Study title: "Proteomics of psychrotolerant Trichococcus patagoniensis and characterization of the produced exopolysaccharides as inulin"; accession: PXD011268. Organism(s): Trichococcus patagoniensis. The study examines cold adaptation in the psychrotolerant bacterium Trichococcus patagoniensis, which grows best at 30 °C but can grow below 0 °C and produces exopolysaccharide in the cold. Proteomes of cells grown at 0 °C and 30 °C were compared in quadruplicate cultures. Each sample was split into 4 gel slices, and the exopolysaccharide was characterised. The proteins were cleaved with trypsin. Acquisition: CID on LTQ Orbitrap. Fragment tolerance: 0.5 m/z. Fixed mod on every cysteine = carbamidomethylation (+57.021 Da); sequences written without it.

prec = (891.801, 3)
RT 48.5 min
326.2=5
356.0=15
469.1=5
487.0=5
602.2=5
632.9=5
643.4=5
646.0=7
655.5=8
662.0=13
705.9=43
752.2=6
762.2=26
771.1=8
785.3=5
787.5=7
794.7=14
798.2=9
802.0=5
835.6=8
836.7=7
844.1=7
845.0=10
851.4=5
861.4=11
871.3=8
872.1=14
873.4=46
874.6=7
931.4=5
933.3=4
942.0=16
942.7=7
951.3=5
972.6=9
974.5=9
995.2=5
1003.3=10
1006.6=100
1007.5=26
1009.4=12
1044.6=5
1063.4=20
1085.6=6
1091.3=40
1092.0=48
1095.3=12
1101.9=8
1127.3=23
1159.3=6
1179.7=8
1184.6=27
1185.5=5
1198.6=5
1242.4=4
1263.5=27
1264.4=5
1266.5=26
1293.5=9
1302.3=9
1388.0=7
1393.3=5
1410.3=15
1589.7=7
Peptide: AAYDAGIEVIM(ox)IPDLIVPDDEAKAK
P(correct): 0.99
PTMs: oxidation on M11
Formula: C119H193N27O40S
Calculated monoisotopic mass: 2672.3619 Da
Explained intensity: 59%
Protein: HAD superfamily hydrolase (TIGR01509 family)/HAD superfamily hydrolase (TIGR01549 family) (C8U37_101150, A0A2T5IR54)
Organism: Trichococcus patagoniensis
Residues the ladder does not order: V9-I10, P13-D14, P18-K25
Explained peaks:
662.0 b_7
705.9 y_13²⁺
762.2 y_14²⁺
794.7 b_15²⁺
835.6 y_15²⁺
851.4 b_16²⁺
872.1 b_9-H2O
873.4 y_8
942.0 y_17²⁺
972.6 y_9
1003.3 b_10
1006.6 y_18²⁺
1063.4 y_19²⁺
1085.6 y_10
1092.0 y_20²⁺
1127.3 y_21²⁺
1184.6 y_22²⁺
1198.6 y_11
1263.5 b_12
1264.4 b_12 13C
1266.5 y_23²⁺
1410.3 y_13